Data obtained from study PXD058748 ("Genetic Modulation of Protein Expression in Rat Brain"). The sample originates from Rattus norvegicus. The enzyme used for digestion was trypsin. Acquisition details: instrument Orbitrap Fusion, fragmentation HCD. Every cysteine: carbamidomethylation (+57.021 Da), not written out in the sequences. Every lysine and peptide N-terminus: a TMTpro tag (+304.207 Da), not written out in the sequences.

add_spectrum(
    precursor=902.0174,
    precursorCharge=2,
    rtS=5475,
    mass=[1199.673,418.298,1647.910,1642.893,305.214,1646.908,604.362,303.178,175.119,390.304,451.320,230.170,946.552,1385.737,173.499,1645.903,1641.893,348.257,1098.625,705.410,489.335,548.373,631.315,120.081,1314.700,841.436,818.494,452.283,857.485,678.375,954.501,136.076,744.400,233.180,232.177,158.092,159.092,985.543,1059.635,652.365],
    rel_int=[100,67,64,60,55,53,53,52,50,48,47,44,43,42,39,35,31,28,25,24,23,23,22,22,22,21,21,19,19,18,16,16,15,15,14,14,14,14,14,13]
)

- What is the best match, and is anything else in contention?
  LADTLQILAQEGAR
Certainty: 99%

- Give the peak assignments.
  1199.673,y11+
418.298,b1+
305.214,intact tag
604.362,b3+
303.178,y3+
175.119,y1+
390.304,a1+
946.552,b6+
1385.737,y13+
1098.625,y10+
705.410,b4+
489.335,b2+
631.315,y6+
1314.700,y12+
818.494,b5+
857.485,y8+
744.400,y7+
158.092,y1-NH3+
985.543,y9+
1059.635,b7+